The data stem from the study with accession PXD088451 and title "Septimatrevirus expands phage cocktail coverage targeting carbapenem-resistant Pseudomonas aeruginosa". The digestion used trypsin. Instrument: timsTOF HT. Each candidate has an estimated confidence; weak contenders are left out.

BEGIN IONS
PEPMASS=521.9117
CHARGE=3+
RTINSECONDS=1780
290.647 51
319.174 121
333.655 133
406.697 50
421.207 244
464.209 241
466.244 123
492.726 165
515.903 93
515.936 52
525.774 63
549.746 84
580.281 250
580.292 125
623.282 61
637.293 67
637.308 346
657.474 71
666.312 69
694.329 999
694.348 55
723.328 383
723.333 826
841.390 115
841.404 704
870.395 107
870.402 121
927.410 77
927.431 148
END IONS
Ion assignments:
290.647 y6^2
319.174 y3
333.655 b8^2
421.207 y9^2
464.209 b11^2
466.244 y4
492.726 b12^2
515.903 precursor-H2O^3
549.746 b14^2
580.281 y6
623.282 b15^2
637.308 y7
666.312 b8
694.329 y8
723.328 b9
841.390 y9
870.395 b10
927.410 b11
What it could be:
#1 SRHGGGGGGFGGGGFGSR	90%
Modifications: none
Chemical formula: C64H94N26O21
Share of listed intensity explained: 62%
Backbone bonds with an ion: 7 of 17
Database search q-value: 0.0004
Cleavage: one end was not made by the enzyme
Order taken from the database: S1-G8, G16-R18